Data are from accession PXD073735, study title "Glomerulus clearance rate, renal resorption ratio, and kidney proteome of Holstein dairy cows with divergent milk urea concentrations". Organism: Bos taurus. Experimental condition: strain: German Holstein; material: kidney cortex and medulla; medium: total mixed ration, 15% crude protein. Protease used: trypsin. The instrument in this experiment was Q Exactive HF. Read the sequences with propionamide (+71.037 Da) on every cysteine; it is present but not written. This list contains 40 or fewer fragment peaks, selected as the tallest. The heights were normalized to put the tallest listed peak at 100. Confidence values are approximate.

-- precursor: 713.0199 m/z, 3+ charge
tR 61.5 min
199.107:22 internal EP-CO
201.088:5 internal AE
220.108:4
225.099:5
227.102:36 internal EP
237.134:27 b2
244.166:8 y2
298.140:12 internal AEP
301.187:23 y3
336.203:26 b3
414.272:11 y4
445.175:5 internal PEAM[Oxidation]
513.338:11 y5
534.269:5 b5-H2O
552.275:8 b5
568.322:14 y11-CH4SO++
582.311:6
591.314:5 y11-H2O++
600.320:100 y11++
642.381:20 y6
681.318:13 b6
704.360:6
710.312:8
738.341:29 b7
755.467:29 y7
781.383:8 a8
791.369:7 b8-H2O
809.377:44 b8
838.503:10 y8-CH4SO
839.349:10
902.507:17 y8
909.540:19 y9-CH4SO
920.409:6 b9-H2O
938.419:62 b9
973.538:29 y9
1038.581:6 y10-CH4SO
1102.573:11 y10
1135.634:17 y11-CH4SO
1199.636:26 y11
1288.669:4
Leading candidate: VHVSEEGAEPEAM[Oxidation]LEVLGPK 99%
Formula: C92H149N23O33S
Theoretical neutral mass: 2136.0409 Da
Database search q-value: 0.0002
Protein match: Gelsolin (GSN, Q3SX14)
Protein's organism: Bos taurus
Measured neutral mass: 2136.038 Da
Stretches of unproven order: V1-H2, S4-E5, P19-K20